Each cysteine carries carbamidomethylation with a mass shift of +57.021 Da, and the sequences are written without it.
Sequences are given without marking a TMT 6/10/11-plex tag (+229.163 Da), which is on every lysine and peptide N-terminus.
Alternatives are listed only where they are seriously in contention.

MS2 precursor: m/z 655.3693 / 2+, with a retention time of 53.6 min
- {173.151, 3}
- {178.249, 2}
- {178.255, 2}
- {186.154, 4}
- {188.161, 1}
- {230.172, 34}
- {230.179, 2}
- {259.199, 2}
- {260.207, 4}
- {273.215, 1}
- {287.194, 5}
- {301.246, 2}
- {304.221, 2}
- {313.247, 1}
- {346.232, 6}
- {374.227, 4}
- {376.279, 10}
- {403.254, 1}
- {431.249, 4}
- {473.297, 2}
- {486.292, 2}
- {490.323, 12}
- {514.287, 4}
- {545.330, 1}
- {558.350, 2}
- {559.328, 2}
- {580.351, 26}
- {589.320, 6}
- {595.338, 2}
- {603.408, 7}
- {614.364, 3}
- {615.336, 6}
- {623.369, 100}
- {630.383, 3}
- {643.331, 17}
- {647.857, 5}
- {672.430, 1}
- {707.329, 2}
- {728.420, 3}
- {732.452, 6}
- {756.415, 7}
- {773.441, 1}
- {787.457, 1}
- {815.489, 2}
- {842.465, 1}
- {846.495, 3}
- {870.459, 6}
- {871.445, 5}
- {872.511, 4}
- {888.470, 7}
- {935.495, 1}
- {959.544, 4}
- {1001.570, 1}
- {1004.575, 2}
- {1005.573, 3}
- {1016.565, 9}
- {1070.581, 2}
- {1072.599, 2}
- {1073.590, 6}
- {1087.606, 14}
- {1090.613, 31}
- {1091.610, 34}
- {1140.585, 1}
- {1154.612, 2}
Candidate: GSGM(+15.99)EINK (0.90)
Molecular formula: C49[13C]8H98N12[15N]2O18S
Intensity explained: 53%
Cleavages seen: 7 of 7
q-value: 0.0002
Taxon: Desulfitobacterium hafniense
Precursor neutral mass: 1308.724 Da
Stretches of unproven order: none
Peak assignments:
- y1, 376.279
- y2, 490.323
- y3, 603.408
- y4, 732.452
- b1, 287.194
- b2, 374.227
- b3, 431.249
- b5, 707.329
- y2-17, 473.297
- y5-64, 815.489
- y6-64, 872.511
- y7-64, 959.544
- b4-64, 514.287
- b5-64, 643.331
- b6-64, 756.415
- b7-64, 870.459
- a1, 259.199
- a2, 346.232
- a3, 403.254
- parent-64^2, 623.369
- cleaved tag, 230.172

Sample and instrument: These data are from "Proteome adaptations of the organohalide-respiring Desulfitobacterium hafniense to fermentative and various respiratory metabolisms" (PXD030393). Sample source (organism): Desulfitobacterium hafniense DCB-2. Conditions of this sample: strain: DCB-2; material: cells; extract: OFF-Gel peptide fraction; fraction: 07. The proteins had been digested by trypsin. Precursors were fragmented using HCD; instrument: Orbitrap Fusion Lumos.